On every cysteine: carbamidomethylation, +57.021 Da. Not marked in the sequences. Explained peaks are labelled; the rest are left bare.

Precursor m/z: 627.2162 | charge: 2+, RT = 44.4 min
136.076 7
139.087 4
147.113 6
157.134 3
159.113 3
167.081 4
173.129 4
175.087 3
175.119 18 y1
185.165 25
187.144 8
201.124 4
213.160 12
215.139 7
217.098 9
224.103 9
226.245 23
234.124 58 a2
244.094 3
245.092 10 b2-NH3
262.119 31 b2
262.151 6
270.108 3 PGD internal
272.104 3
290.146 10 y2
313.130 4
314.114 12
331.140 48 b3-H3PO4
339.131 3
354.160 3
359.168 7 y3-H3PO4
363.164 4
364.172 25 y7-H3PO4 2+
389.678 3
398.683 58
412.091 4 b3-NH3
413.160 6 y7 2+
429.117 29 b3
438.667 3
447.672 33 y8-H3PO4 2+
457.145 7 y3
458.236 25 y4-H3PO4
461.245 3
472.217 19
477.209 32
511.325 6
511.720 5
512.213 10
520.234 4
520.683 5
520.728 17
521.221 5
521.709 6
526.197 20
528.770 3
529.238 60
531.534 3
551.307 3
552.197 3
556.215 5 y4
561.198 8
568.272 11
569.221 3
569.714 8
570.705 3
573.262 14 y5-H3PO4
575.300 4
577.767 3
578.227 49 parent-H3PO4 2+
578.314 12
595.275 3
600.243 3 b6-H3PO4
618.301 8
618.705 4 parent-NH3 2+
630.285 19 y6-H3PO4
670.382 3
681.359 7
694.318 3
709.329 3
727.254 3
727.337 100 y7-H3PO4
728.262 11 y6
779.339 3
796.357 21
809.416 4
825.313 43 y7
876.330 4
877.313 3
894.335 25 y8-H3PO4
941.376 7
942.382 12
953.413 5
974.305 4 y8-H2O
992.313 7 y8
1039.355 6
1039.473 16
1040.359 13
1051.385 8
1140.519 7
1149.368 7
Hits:
  NFS(ph)PGDVS(ph)DR, probability 0.99
Precursor mass error: +1.3 ppm; Share of listed intensity explained: 49%; Stretches of unproven order: N1-F2, G5-D6

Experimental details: The sample was sourced from Arabidopsis thaliana. Sample conditions: strain: Col-0; genotype: wild type; material: shoot; treatment: abscisic acid (ABA); dose: 50 µM; time: 90 min; extract: phosphopeptide enrichment (HAMMOC). Enzymatic digestion was performed using trypsin. MS instrument: Q Exactive | fragmentation: HCD.